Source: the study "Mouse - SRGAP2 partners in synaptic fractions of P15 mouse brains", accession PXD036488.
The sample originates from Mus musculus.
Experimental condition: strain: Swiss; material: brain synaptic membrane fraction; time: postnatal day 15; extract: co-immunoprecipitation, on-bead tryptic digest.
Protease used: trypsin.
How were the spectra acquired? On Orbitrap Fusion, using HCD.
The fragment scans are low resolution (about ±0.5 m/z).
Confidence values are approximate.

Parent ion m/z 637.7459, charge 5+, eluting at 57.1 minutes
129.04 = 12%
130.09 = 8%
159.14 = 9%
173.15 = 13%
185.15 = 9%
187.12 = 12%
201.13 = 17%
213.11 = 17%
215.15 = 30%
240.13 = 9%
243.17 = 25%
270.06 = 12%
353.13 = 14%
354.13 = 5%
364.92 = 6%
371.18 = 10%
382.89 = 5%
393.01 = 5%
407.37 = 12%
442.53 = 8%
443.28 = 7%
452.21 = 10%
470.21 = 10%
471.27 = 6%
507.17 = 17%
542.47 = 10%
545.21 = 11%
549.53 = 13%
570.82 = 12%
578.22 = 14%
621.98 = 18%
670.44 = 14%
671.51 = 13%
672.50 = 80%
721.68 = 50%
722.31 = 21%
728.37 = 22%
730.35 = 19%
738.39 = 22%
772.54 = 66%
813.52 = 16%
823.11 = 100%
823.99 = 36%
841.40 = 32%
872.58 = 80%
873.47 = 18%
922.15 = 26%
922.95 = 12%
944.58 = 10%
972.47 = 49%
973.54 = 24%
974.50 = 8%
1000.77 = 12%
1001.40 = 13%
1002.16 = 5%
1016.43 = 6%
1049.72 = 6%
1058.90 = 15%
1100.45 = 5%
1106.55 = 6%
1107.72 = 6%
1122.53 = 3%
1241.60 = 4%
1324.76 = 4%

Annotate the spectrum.
ion	m/z
y14++	772.54
y15++	823.11
y16++	872.58
y17++	922.15
y19++	1001.40
y20++	1058.90
y21+++	738.39
b2+	243.17
b6+	728.37
b6++	364.92
b7+	841.40
b11+	1241.60
b13++	721.68
y1-H2O+	129.04
y2-NH3+	187.12
y20-H2O++	1049.72
b12-H2O+	1324.76
a2+	215.15
b8+ or y18++	972.47

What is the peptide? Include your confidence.
IELDRTIMPDGTVVTTVTTVQSRPRVDGK 99%

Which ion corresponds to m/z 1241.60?
The peak at m/z 1241.60 is assigned to b11+, which represents the first 11 residues (IELDRTIMPDG), charge 1+.

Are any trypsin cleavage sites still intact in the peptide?
The count is 2, after R5 and R25.

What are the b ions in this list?
b2, b6, b7, b11 and b13.